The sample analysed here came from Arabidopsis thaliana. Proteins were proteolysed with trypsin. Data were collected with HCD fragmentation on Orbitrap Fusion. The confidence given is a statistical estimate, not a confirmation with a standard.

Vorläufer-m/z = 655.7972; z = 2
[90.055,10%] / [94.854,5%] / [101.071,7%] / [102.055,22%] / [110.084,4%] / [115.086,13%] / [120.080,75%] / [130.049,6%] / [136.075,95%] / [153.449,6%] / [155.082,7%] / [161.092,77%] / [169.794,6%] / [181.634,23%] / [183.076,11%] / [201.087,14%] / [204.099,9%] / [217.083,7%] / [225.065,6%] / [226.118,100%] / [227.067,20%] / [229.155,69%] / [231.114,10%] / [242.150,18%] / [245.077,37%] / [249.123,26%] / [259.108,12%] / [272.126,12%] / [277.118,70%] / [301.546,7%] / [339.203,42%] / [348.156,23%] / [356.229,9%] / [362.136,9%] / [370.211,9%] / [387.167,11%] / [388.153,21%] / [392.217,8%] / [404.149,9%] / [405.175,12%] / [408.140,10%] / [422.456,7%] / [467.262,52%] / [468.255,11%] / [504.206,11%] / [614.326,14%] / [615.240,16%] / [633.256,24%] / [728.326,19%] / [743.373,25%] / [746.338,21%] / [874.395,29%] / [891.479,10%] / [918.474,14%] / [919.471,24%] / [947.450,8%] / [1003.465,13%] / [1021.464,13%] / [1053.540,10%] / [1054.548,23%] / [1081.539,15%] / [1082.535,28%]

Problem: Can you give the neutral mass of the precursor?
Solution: Taking the proton mass 1.00728 off the m/z and then multiplying by 2 gives 1309.580 Da.

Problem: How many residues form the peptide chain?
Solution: 11 residues.

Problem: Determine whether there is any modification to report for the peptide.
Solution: Modifications to report: none.

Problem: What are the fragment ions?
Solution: 90.055 [y1 +A]; 161.092 [y2 +A]; 245.077 [b2 +ED]; 408.140 [b3 +Y]; 633.256 [b5 +PQ]; 746.338 [b6 +L]; 874.395 [b7 +Q]; 1021.464 [b8 +F]; 272.126 [y3-H2O]; 227.067 [b2-H2O]; 615.240 [b5-H2O]; 728.326 [b6-H2O]; 102.055 [a1]; 217.083 [a2]; 339.203 [internal PQL]; 348.156 [internal FEA]; 370.211 [internal QLQ]; 387.167 [internal QFE-H2O]; 405.175 [internal QFE]; 467.262 [internal PQLQ]; 504.206 [internal DYPQ]; 614.326 [internal PQLQF]; 743.373 [internal PQLQFE]; 101.071 [Imm-Q]; 120.080 [Imm-F]; 136.075 [Imm-Y]

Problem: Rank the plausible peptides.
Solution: EDYPQLQFEAA, 99%